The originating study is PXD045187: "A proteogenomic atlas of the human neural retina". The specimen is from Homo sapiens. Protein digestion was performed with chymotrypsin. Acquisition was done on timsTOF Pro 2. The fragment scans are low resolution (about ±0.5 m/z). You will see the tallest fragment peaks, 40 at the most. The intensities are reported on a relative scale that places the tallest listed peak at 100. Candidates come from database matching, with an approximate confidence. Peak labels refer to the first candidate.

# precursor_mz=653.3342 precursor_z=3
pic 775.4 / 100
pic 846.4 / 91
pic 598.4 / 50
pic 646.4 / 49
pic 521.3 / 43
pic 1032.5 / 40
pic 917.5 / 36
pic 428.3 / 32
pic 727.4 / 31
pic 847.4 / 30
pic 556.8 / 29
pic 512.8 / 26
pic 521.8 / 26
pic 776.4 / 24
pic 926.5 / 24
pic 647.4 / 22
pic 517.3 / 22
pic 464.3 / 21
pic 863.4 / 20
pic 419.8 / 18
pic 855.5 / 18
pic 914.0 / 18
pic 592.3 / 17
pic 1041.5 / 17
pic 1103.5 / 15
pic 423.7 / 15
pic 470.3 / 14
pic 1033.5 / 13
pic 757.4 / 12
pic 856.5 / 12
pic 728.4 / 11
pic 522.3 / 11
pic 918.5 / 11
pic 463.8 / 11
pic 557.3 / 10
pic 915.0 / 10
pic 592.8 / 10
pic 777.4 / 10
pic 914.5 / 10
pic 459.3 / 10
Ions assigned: 517.3 y5, 646.4 y6, 775.4 y7, 846.4 y8, 423.7 y8(2+), 917.5 y9, 459.3 y9(2+), 1032.5 y10, 1103.5 y11, 470.3 b4, 598.4 b5, 727.4 b6, 855.5 b7, 428.3 b7(2+), 926.5 b8, 463.8 b8(2+), 1041.5 b9, 521.3 b9(2+), 556.8 b10(2+), 592.3 b11(2+), 863.4 b16(2+), 757.4 y7-H2O, 914.0 b17(2+) or y17-H2O(2+), 647.4 y6 13C, 728.4 b6 13C, 776.4 y7 13C, 847.4 y8 13C, 856.5 b7 13C, 918.5 y9 13C, 1033.5 y10 13C
Top candidate: IRSLQEQADAAEERAGTL (99%)
Elemental formula: C80H136N26O31
Calculated monoisotopic mass: 1956.9865 Da
Mass error: -2.9 ppm
Share of listed intensity explained: 84%
Bond coverage: 11 of 17
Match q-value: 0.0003
Protein's organism: Homo sapiens
Precursor neutral mass: 1956.981 Da
Order not fixed by the main ion series: I1-L4, R14-G16, T17-L18